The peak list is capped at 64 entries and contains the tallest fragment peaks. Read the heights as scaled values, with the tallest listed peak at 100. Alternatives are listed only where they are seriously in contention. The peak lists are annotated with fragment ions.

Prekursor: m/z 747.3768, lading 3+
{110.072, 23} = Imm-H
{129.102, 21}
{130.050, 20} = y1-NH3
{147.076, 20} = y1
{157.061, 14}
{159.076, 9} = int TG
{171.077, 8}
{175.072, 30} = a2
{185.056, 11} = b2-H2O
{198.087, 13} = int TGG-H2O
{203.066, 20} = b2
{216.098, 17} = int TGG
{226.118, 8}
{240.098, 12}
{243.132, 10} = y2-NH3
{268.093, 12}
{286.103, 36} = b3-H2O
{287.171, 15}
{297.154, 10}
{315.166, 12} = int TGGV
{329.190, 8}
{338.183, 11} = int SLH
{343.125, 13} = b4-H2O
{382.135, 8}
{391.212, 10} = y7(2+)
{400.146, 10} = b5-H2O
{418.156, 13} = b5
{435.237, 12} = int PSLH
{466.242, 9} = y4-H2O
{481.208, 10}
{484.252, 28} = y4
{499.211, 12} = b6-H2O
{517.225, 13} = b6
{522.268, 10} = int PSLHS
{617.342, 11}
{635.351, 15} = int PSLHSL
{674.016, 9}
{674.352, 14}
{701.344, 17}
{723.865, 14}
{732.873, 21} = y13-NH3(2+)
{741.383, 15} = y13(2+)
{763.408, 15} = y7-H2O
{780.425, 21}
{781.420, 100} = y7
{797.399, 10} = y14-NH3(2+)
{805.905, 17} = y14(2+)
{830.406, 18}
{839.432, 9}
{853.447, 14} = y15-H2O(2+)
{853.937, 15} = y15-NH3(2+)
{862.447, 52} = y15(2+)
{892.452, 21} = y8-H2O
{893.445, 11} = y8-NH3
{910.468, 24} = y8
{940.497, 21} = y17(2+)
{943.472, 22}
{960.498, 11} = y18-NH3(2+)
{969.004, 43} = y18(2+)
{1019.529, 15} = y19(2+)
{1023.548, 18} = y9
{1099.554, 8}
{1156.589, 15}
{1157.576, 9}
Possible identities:
1) DSTGGVLEESNKIEPSLHSLQ - high, 99%
Modifications: none
Formula: C94H154N26O37
Explained intensity: 73%

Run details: The biological source of the sample is Homo sapiens. Fragmentation was done with HCD.